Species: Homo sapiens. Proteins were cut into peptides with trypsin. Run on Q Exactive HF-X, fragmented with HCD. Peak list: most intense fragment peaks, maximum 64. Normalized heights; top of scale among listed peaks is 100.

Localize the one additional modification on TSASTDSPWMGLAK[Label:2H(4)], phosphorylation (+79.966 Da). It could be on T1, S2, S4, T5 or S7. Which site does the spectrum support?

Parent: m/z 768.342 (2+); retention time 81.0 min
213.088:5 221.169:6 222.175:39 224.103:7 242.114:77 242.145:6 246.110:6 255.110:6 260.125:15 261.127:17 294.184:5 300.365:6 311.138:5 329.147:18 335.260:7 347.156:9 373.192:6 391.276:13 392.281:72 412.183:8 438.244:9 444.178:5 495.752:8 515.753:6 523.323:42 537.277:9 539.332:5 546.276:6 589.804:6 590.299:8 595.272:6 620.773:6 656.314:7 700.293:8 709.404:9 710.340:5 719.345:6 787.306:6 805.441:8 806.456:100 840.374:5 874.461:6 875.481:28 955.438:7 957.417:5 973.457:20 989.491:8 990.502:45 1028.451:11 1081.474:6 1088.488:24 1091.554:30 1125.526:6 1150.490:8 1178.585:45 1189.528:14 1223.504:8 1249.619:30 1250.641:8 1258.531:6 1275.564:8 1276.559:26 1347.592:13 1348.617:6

The fragment evidence, y8 at 973.457 and y9 at 1088.488, agrees with S7 but not with T5. Putting the modification on S7 matches y8 at 973.457, y9 at 1088.488 and y10 at 1189.528; putting it on S4 does not. A fit to y8 at 973.457, y9 at 1088.488 and y11 at 1276.559 is obtained with S7 and not with S2. The modification sits at S7, so the peptide is TSASTDS[Phospho]PWMGLAK[Label:2H(4)].

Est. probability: 99%
What each peak is:
y2 222.175
b3-H2O 242.114
int. SAS 246.110
b3 260.125
b4-H2O 329.147
y3 335.260
b4 347.156
int. MGLA 373.192
y4 392.281
y8-H3PO4++ 438.244
y9-H3PO4++ 495.752
y5 523.323
y10-H3PO4++ 546.276
y11-H3PO4++ 589.804
y10++ 595.272
y6 709.404
y7 806.456
y8-H3PO4 875.481
y8-H2O 955.438
y8 973.457
y9-H3PO4 990.502
y9 1088.488
y10-H3PO4 1091.554
y11-H3PO4 1178.585
y10 1189.528
y12-H3PO4 1249.619
y11 1276.559
y12 1347.592